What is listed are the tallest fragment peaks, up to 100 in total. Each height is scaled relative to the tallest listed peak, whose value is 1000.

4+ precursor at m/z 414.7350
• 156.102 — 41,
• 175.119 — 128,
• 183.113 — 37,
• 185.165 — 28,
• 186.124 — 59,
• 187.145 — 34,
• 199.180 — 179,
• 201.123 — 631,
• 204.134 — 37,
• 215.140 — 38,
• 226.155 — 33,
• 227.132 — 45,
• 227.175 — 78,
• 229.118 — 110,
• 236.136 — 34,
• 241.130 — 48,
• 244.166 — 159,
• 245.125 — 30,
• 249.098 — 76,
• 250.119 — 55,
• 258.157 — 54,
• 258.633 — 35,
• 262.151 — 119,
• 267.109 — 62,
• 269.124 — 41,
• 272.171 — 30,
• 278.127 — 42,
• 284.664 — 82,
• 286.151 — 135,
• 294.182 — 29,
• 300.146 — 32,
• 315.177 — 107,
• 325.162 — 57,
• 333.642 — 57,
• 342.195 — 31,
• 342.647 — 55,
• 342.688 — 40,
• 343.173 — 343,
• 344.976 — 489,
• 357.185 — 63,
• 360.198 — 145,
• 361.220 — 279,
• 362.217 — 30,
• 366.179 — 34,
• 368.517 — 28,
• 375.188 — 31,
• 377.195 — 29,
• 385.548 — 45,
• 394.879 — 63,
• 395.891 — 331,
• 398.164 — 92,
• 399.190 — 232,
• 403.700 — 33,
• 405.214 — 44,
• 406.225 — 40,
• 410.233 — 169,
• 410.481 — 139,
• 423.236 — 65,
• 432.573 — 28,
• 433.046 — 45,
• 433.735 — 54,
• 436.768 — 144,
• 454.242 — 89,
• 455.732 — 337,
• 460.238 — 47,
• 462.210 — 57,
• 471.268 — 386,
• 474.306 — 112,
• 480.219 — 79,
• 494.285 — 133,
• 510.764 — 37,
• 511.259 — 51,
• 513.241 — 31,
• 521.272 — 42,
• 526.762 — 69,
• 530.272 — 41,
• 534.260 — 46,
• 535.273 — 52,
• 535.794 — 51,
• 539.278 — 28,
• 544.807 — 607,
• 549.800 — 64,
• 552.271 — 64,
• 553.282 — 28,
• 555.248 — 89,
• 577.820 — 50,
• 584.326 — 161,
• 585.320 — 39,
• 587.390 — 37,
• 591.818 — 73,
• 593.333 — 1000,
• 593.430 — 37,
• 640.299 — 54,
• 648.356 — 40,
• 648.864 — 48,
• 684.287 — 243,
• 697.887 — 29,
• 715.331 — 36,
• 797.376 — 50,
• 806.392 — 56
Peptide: REGKPTDREILVSR [99%]
Elemental formula: C69H122N24O23; Matched intensity: 54%; Bonds covered: 11 of 13; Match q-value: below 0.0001; Organism: Aquifex aeolicus
Ions assigned: 175.119 y1, 262.151 y2, 361.220 y3, 474.306 y4, 587.390 y5, 436.768 y7^2, 494.285 y8^2, 544.807 y9^2, 593.333 y10^2, 395.891 y10^3, 286.151 b2, 343.173 b3, 471.268 b4, 236.136 b4^2, 284.664 b5^2, 535.273 b9^2, 357.185 b9^3, 591.818 b10^2, 394.879 b10^3, 648.356 b11^2, 432.573 b11^3, 697.887 b12^2, 245.125 y2-NH3, 584.326 y10-H2O^2, 648.864 y11-NH3^2, 269.124 b2-NH3, 325.162 b3-H2O, 454.242 b4-NH3, 227.132 b4-H2O^2, 526.762 b9-NH3^2, 258.157 a2, 315.177 a3, 410.233 precursor-H2O^4, 410.481 precursor-NH3^4, 186.124 internal-GK, 199.180 internal-IL-CO, 226.155 internal-KP, 227.175 internal-IL

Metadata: Sample organism: Aquifex aeolicus. Recorded for this sample: strain: VF5; material: cells; medium: SME mineral medium with H2/CO2 and thiosulfate; time: late exponential phase; extract: soluble fraction. Digestion enzyme: trypsin. Data were collected with HCD fragmentation on Q Exactive.